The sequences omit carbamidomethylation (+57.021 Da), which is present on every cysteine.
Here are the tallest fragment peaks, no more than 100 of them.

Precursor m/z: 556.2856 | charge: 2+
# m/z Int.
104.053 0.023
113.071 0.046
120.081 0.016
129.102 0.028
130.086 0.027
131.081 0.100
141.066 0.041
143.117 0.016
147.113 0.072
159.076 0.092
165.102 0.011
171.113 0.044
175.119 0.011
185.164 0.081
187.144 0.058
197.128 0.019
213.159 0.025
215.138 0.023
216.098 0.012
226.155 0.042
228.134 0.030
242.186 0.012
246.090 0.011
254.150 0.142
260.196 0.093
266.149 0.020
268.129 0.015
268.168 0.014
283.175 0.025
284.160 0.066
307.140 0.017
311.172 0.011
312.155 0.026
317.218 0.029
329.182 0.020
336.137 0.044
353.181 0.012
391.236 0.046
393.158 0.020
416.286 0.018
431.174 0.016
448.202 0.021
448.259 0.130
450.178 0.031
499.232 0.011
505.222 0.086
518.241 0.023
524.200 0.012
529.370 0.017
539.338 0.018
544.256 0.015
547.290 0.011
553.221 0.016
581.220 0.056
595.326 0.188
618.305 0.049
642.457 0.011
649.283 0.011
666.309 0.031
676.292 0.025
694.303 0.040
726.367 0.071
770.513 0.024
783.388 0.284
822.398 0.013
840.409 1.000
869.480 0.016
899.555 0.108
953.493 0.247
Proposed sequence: GTLGGMFGMLK (0.99)
Mods: none | Backbone bonds with an ion: 9 of 10 | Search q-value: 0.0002 | Observed mass: 1110.557 Da
Peaks accounted for: 104.05 imm(M); 120.08 imm(F); 129.10 y1-H2O; 130.09 y1-NH3; 131.08 a2; 141.07 b2-H2O; 143.12 int. LG-CO; 147.11 y1; 159.08 b2; 171.11 int. LG; 187.14 int. TL-CO; 197.13 int. TL-H2O; 215.14 int. TL; 228.13 int. LGG; 242.19 y2-H2O; 246.09 int. GGM; 254.15 b3-H2O; 260.20 y2; 311.17 b4-H2O; 329.18 b4; 336.14 int. GMF; 391.24 y3; 393.16 int. GGMF; 448.26 y4; 499.23 b6-H2O; 595.33 y5; 726.37 y6; 783.39 y7; 840.41 y8; 953.49 y9

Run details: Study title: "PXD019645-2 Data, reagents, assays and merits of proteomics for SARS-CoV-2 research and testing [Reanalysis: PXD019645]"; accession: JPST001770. The protein sample was treated with trypsin for digestion. Run on Orbitrap Fusion Lumos.